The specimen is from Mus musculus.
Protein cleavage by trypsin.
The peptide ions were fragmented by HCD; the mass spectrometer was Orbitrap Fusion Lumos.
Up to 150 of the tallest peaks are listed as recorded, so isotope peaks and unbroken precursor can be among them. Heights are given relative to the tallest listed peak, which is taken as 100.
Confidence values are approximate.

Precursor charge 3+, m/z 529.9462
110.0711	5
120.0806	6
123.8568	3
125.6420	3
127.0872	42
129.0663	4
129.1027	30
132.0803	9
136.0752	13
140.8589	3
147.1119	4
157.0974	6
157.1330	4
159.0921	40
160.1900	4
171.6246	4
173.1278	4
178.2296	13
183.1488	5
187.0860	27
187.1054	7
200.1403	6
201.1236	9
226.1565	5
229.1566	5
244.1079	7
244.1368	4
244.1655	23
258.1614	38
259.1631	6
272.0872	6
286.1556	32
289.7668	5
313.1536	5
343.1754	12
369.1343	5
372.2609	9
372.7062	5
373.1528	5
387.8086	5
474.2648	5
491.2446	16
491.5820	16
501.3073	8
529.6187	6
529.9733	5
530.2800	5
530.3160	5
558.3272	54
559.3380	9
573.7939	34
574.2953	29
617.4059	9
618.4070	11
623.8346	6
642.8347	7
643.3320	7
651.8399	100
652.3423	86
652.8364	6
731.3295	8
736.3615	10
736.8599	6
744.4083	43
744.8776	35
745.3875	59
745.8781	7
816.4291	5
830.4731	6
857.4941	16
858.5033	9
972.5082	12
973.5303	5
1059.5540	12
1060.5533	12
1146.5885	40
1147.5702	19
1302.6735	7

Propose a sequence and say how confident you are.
{"VWGVSSDLWGEKPK": 0.99}

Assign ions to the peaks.
129.1027 y1-H2O, 147.1119 y1, 157.0974 int(GV), 159.0921 W immonium, 226.1565 y2-H2O, 244.1079 int(WG), 244.1655 y2, 258.1614 a2, 259.1631 a2+i, 286.1556 b2, 343.1754 b3, 372.2609 y3, 372.7062 y6^2, 373.1528 int(WGE), 501.3073 y4, 558.3272 y5, 573.7939 y10^2, 574.2953 y10^2+i, 642.8347 y12-H2O^2, 643.3320 y12-H2O^2+i, 651.8399 y12^2, 652.3423 y12^2+i, 731.3295 b7, 736.3615 y13-NH3^2, 736.8599 y13-NH3^2+i, 744.4083 y6, 744.8776 y13^2, 857.4941 y7, 858.5033 y7+i, 972.5082 y8, 1059.5540 y9, 1060.5533 y9+i, 1146.5885 y10, 1302.6735 y12

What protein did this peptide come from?
Complement C3 (C3, Q2UVX4, Bos taurus), residues 1602 to 1615.

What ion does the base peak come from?
m/z 651.8399 = y12^2; the last 12 residues (GVSSDLWGEKPK), charge 2+.